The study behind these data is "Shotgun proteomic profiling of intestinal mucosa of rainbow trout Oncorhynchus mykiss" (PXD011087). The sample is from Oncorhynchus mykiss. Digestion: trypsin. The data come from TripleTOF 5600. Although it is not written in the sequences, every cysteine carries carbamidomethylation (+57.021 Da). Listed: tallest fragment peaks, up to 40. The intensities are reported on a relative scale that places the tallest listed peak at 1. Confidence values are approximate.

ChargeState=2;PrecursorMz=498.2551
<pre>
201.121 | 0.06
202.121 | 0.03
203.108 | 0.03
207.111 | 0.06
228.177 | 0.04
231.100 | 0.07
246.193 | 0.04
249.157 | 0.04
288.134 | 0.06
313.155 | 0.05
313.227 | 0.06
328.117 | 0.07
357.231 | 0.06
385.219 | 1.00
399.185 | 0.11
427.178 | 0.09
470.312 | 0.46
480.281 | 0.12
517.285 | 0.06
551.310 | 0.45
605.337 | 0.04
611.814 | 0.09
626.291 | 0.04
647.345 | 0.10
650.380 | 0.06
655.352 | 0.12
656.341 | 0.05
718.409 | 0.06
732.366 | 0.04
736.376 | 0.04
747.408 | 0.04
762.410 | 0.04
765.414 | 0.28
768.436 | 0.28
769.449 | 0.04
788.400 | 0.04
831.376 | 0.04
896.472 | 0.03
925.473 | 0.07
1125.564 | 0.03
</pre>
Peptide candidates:
- ETDVASFVK (99%)
PTMs: none; Formula: C44H70N10O16; Precursor error: -1.5 ppm; Intensity explained: 27%; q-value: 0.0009; From protein: mitogen-activated protein kinase kinase (LOC110518132, A0A8K9Y2A9); Location: 323-331; Protein's organism: Oncorhynchus mykiss; Measured neutral mass: 994.496 Da; Order not fixed by the main ion series: E1-T2, S6-K9
Assigned peaks:
<pre>
201.121 | 0.06 ?
202.121 | 0.03 ?
203.108 | 0.03 ?
207.111 | 0.06 ?
228.177 | 0.04 ?
231.100 | 0.07 b2
246.193 | 0.04 ?
249.157 | 0.04 ?
288.134 | 0.06 ?
313.155 | 0.05 ?
313.227 | 0.06 ?
328.117 | 0.07 b3-H2O
357.231 | 0.06 ?
385.219 | 1.00 ?
399.185 | 0.11 ?
427.178 | 0.09 b4-H2O
470.312 | 0.46 ?
480.281 | 0.12 y4
517.285 | 0.06 ?
551.310 | 0.45 y5
605.337 | 0.04 ?
611.814 | 0.09 ?
626.291 | 0.04 ?
647.345 | 0.10 ?
650.380 | 0.06 y6
655.352 | 0.12 ?
656.341 | 0.05 ?
718.409 | 0.06 ?
732.366 | 0.04 ?
736.376 | 0.04 ?
747.408 | 0.04 y7-H2O
762.410 | 0.04 ?
765.414 | 0.28 y7
768.436 | 0.28 ?
769.449 | 0.04 ?
788.400 | 0.04 ?
831.376 | 0.04 b8-H2O
896.472 | 0.03 ?
925.473 | 0.07 ?
1125.564 | 0.03 ?
</pre>